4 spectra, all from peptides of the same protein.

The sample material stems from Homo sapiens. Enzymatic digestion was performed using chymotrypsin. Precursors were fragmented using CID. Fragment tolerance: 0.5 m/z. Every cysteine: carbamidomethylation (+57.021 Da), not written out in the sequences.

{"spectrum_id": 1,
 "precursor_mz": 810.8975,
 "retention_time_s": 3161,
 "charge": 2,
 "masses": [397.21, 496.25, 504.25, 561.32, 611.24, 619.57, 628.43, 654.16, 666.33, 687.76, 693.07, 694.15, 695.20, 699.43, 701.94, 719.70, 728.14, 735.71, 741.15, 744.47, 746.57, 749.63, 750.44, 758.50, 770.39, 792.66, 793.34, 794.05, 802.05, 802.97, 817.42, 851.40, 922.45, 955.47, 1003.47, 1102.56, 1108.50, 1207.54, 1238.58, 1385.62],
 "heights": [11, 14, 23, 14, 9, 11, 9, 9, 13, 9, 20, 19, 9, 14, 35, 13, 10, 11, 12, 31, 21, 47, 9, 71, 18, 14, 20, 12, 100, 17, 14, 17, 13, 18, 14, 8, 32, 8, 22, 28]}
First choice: QGVEVGEAGQGKDFIS (confidence 0.99)
Fragment matches:
b4-NH3 397.21
b5-NH3 496.25
b13(2+) 628.43
y6 666.33
b7 699.43
b14(2+) 701.94
b15(2+) 758.50
b8 770.39
prec-H2O(2+) 802.05
y8 851.40
y9 922.45
b10 955.47
y11 1108.50
y12 1207.54
b13-NH3 1238.58
b14-NH3 1385.62

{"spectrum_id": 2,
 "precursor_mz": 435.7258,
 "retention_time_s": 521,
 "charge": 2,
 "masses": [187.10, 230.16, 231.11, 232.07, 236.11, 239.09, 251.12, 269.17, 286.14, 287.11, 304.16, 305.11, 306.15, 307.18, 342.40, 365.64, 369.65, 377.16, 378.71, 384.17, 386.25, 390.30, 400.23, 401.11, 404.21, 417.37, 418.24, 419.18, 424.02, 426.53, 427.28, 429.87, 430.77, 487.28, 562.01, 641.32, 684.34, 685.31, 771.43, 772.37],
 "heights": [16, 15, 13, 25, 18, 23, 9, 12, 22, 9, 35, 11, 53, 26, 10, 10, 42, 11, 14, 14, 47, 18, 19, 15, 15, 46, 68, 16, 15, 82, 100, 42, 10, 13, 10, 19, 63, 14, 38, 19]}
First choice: VSGRSPGPN (confidence 0.99)
Fragment matches:
b2 187.10
y2 230.16
y3-H2O 269.17
y3 287.11
b8(2+) 369.65
y4 384.17
y8(2+) 386.25
b4 400.23
prec-H2O(2+) 426.53
b5 487.28
b7 641.32
y7 684.34
y7 iso1 685.31
y8 771.43
y8 iso1 772.37

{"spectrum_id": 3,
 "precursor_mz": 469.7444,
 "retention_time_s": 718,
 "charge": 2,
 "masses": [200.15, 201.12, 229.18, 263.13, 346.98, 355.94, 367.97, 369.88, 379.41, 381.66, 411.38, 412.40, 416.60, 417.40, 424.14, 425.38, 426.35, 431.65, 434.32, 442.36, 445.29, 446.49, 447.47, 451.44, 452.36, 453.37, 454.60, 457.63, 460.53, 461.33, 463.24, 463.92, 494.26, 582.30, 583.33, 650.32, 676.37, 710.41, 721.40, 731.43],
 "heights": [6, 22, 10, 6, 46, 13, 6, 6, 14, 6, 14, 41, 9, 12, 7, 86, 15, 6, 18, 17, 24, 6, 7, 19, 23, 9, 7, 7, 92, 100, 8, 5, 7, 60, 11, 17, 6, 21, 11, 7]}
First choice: DLQHRAQA (confidence 0.99)
Fragment matches:
y2-H2O 200.15
a2 or y2-NH3 201.12
b2 229.18
y6(2+) 355.94
y7(2+) 412.40
b7(2+) 425.38
y4 445.29
prec-H2O(2+) 460.53
b4 494.26
y5 582.30
y5 iso1 583.33
b5 650.32
y6 710.41
b6 721.40

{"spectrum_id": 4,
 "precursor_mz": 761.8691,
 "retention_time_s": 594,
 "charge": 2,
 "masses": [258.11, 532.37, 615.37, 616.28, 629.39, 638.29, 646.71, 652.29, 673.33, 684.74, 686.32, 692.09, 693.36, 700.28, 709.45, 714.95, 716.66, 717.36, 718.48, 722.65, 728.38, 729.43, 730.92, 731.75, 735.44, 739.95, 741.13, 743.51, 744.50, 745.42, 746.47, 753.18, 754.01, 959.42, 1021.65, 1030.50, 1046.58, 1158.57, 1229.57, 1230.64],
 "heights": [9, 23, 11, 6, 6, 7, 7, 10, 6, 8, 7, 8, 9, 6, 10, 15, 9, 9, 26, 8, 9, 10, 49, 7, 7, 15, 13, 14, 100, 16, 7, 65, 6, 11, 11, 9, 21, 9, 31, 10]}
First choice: HRAQAGANTRPCPS (confidence 0.99)
Fragment matches:
b10(2+) 532.37
y12(2+) 615.37
y5 616.28
y13(2+) 693.36
y6-NH3 700.28
b13(2+) 709.45
y6 717.36
prec-H2O(2+) 753.18
y9 959.42
y10 1030.50
b10-NH3 1046.58
y11 1158.57
y12 1229.57
y12 iso1 1230.64

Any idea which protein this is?
Basement membrane-specific heparan sulfate proteoglycan core protein (HSPG2, P98160).